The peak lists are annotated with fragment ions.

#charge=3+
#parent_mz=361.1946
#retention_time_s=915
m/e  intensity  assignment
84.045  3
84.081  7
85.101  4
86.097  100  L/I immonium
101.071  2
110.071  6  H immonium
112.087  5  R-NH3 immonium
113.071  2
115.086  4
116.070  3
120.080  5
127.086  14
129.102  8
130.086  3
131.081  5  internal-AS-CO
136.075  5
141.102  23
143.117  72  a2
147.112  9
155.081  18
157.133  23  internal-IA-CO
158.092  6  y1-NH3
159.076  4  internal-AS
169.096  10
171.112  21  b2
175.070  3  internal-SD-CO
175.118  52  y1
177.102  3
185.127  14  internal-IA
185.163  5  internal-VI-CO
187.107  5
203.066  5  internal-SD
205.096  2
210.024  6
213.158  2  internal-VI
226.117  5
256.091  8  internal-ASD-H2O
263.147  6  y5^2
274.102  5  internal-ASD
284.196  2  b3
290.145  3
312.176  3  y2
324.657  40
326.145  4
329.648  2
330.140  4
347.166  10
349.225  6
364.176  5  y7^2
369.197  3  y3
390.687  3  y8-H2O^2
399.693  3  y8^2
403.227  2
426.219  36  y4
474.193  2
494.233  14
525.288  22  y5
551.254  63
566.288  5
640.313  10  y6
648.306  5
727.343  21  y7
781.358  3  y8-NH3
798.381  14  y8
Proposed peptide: AVIASDVGGHR (prob. 0.99)
Formula: C45H76N16O15; Mass error: -5.2 ppm; Backbone bonds with an ion: 9 of 10; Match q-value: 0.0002; Species: Nitrospira moscoviensis; Order not shown by the fragments: A1-V2
Looks chimeric with: APGFGDR, charge 2, m/z 360.18; its peaks: 169.096 = b2; 226.117 = b3; 290.145 = y2; 347.166 = y3; 494.233 = y4; 551.254 = y5; 648.306 = y6

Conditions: Source organism: Nitrospira moscoviensis. Sample conditions: run type: fraction series; strain: M-1; genome: NZ_CP011801.1; material: cells; medium: NOB mineral salts medium with nitrite; setting: membrane bioreactor, steady state; extract: soluble protein fraction, high pH reversed-phase fractionated; fraction: high pH fraction 2. Peptides were generated by digestion with trypsin. The spectra were recorded on Q Exactive.